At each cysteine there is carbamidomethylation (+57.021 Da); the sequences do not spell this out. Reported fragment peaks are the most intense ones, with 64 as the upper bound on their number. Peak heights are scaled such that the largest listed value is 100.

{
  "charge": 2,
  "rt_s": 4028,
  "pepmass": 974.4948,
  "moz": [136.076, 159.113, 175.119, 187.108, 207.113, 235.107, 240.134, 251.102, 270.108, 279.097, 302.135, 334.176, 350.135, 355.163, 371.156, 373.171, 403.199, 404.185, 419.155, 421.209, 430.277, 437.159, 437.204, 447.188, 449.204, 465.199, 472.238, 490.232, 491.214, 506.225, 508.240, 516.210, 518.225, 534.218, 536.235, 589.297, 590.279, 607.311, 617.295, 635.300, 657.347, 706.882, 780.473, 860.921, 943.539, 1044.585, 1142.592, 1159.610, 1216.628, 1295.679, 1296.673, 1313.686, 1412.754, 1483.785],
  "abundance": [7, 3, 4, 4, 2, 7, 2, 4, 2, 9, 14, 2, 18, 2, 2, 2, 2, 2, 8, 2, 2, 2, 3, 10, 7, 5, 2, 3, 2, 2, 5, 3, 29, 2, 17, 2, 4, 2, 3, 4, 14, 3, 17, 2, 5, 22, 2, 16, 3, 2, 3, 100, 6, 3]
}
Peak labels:
175.119 y1 +R
430.277 y4 +AAI
780.473 y8
943.539 y9 +Y
1044.585 y10 +T
1159.610 y11 +N(deam)
1216.628 y12 +G
1313.686 y13 +P
657.347 y13(2+)
1412.754 y14 +V
706.882 y14(2+)
1483.785 y15 +A
187.108 b2 +SV
302.135 b3 +D
465.199 b4 +Y
536.235 b5 +A
635.300 b6 +V
1142.592 y11-NH3
1295.679 y13-H2O
447.188 b4-H2O
518.225 b5-H2O
617.295 b6-H2O
159.113 a2
437.204 a4
508.240 a5
607.311 a6
207.113 internal YA-CO
235.107 internal YA
251.102 internal DY-CO
270.108 internal PGN(deam)
279.097 internal DY
334.176 internal YAV
350.135 internal DYA
371.156 internal PGN(deam)T
449.204 internal VDYA
534.218 internal PGN(deam)TY
136.076 imm Y
1296.673 y13-H2O M+1
ID: SVDYAVPGN(deam)TYPGPVAAIR 99%
Modified residues: deamidation on N9
Elemental formula: C88H134N22O28
Calculated mass: 1946.9738 Da
Bond coverage: 12 of 18
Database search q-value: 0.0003
From protein: Uncharacterized protein (MXAN_2365, Q1D9T8)
Position in protein: 508-526
Protein's organism: Myxococcus xanthus
Order not fixed by the main ion series: S1-V2, P12-V15, A16-I18

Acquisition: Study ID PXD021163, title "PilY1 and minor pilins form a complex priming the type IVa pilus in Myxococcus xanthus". The sample comes from Myxococcus xanthus DK 1622. Sample conditions: strain: DK1622 derivative. Protein cleavage by trypsin. The peptides were measured on Q Exactive.